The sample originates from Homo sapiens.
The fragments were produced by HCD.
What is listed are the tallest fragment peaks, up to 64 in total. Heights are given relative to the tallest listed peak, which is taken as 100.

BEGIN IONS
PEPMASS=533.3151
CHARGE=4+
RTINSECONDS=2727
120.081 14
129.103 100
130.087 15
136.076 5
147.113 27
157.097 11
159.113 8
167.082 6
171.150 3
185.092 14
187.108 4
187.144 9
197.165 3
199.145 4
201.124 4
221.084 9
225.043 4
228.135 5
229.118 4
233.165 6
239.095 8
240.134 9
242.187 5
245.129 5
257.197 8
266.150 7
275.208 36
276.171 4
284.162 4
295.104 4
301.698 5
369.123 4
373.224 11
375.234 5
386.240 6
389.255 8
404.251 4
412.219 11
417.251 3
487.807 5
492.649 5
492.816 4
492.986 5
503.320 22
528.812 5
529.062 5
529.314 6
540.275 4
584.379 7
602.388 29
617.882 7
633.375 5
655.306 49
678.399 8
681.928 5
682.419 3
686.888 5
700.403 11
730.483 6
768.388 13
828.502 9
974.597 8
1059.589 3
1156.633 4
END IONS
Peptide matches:
#1 PSVQQDIKFLPFKVVEKK 99%
Mods: none
Formula: C101H164N24O26
Theoretical neutral mass: 2129.2249 Da
Mass error: +3.0 ppm
Matched intensity: 84%
From protein: Endoplasmic reticulum chaperone BiP (HSPA5, P11021)
Location: 106-123
Order taken from the database: F9-L10, P11-F12
Fragment ions: y1 (147.113) | y2 (275.208) | y3 (404.251) | y4 (503.320) | y5 (602.388) | y5^2+ (301.698) | y6 (730.483) | y8 (974.597) | y8^2+ (487.807) | y10^2+ (617.882) | y11^2+ (681.928) | y12^3+ (492.649) | y17^3+ (678.399) | b2 (185.092) | b3 (284.162) | b4 (412.219) | b5 (540.275) | b6 (655.306) | b7 (768.388) | b10 (1156.633) | y1-H2O (129.103) | y1-NH3 (130.087) | y2-H2O (257.197) | y3-H2O (386.240) | y5-H2O (584.379) | b2-H2O (167.082) | b3-H2O (266.150) | a2 (157.097) | p-H2O^4+ (528.812) | p-NH3^4+ (529.062) | internal SV-CO (159.113) | internal VV-CO (171.150) | internal SV (187.108) | internal VV (199.145) | internal DI-CO (201.124) | internal VQ (228.135) | internal DI (229.118) | internal IK (242.187) | internal PF (245.129) | internal KF (276.171) | internal PFK (373.224) | internal IKF (389.255) | internal PFKVVE (700.403) | F immonium (120.081) | y12^3+ isotope (492.986) | p-NH3^4+ isotope (529.314)